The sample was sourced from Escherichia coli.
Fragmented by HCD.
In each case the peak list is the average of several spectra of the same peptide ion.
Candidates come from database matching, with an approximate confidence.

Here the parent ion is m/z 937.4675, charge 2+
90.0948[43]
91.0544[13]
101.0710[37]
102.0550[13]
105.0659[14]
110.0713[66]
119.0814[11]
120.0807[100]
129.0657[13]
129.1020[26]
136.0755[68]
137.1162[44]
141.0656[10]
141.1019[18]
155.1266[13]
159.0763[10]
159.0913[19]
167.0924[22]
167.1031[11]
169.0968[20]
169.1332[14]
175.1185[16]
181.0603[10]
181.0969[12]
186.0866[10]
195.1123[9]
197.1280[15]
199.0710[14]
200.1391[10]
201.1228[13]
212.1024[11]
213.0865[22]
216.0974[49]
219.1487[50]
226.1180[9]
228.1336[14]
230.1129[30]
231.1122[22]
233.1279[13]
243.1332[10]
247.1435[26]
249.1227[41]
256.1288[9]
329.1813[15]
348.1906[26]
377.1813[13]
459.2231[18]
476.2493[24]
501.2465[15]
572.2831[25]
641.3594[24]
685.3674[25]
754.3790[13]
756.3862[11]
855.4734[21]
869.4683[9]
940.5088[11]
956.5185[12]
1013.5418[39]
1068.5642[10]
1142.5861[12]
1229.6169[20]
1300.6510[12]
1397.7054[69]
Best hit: SQLADYQQALDVQQTR[+10.0083]
ID confidence: probable
Other contenders: none in contention
Modified residues: a heavy SILAC label on R16
Intensity explained: 17%
Bond coverage: 7 of 15
Stretches of unproven order: S1-Q2, A4-Q7, V12-R16
Assigned peaks:
101.0710  imm(Q)
136.0755  imm(Y)
199.0710  b2-NH3+
216.0974  b2+
329.1813  b3+
641.3594  y5+
756.3862  y6+
869.4683  y7+
940.5088  y8+
1068.5642  y9+